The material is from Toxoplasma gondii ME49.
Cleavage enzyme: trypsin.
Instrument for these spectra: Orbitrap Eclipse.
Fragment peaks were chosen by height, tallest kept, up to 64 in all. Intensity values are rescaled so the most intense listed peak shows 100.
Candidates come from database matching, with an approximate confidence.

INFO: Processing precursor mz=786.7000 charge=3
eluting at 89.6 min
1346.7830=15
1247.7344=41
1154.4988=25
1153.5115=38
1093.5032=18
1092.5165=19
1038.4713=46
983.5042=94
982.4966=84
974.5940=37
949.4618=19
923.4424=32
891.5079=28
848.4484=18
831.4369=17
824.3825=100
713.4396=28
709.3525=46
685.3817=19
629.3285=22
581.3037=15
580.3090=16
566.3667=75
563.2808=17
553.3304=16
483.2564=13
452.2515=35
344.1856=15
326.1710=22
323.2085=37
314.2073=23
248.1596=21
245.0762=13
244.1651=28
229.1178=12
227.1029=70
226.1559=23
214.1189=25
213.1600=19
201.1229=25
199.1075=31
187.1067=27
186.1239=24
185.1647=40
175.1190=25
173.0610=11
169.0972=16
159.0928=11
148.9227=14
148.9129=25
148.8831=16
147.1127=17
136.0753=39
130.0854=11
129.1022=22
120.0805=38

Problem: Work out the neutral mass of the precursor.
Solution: The neutral mass is 2357.078 Da, from (m/z − 1.00728) × 3.

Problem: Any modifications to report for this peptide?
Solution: No, none to report.

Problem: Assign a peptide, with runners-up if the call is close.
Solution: LVTLEEYEDLDDVDEQGFTK
Confidence: confident, 99%

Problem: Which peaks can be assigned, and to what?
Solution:
147.11: y1
248.16: y2
452.25: y4
580.31: y5
709.35: y6
824.38: y7
923.44: y8
1038.47: y9
1153.51: y10
213.16: b2
314.21: b3
685.38: b6
848.45: b7
1092.52: b9
129.10: y1-H2O
130.09: y1-NH3
563.28: y5-NH3
185.16: a2
120.08: imm(F)
136.08: imm(Y)

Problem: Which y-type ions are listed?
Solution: y1, y2, y4, y5, y6, y7, y8, y9 and y10.

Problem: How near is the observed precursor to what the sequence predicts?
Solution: theoretical_mz=786.7006; error=-0.7 ppm.

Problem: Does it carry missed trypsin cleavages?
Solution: No.

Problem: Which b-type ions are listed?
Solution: b2, b3, b6, b7 and b9.